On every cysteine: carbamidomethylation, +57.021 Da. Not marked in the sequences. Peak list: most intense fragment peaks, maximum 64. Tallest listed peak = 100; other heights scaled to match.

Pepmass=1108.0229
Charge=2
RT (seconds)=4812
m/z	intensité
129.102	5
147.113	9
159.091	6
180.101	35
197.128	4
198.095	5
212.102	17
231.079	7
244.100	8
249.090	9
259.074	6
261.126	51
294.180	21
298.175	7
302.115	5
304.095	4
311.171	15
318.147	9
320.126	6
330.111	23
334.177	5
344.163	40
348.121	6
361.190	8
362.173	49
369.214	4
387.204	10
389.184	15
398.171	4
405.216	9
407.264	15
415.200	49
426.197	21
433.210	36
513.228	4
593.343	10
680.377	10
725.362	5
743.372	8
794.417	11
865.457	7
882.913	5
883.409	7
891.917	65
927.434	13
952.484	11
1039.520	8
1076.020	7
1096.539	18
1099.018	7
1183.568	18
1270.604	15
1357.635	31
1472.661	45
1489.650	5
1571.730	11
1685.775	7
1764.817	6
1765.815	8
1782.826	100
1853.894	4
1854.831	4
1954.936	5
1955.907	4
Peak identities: 147.11 = y1, 294.18 = y2, 407.26 = y3, 593.34 = y4, 680.38 = y5, 794.42 = y6, 865.46 = y7, 952.48 = y8, 1039.52 = y9, 1096.54 = y10, 1183.57 = y11, 1270.60 = y12, 1357.64 = y13, 1472.66 = y14, 1571.73 = y15, 1685.78 = y16, 1782.83 = y17, 891.92 = y17 2+, 927.43 = y18 2+, 261.13 = b2, 362.17 = b3, 433.21 = b4, 743.37 = b7, 129.10 = y1-H2O, 1764.82 = y17-H2O, 882.91 = y17-H2O 2+, 883.41 = y17-NH3 2+, 197.13 = b2-CH4SO, 298.18 = b3-CH4SO, 344.16 = b3-H2O, 369.21 = b4-CH4SO, 415.20 = b4-H2O, 725.36 = b7-H2O, 334.18 = a3, 405.22 = a4, 1076.02 = prec-CH4SO 2+, 1099.02 = prec-H2O 2+, 212.10 = internal PN, 231.08 = internal M[Oxidation]T-H2O, 249.09 = internal M[Oxidation]T, 302.12 = internal M[Oxidation]TA-H2O, 311.17 = internal PNV, 320.13 = internal M[Oxidation]TA, 387.20 = internal SWL, 426.20 = internal PNVD, 513.23 = internal PNVDS, 159.09 = W immonium, 1765.82 = y17-H2O iso1
Shortlist:
#1 LM[Oxidation]TAPNVDSSSGSSANSWLFK, probability 0.99
PTMs: oxidation on M2
Monoisotopic mass: 2214.0263 Da
Precursor error: +2.2 ppm
Explained intensity: 85%
Backbone bonds with an ion: 19 of 20
Observed mass: 2214.031 Da
Residues whose order the peaks leave open: L1-M2

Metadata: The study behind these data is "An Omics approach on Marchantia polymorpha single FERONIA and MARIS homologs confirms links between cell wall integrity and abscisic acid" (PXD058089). The sample was sourced from Marchantia polymorpha. Digestion: trypsin. The peptide ions were fragmented by HCD; the mass spectrometer was Q Exactive Plus.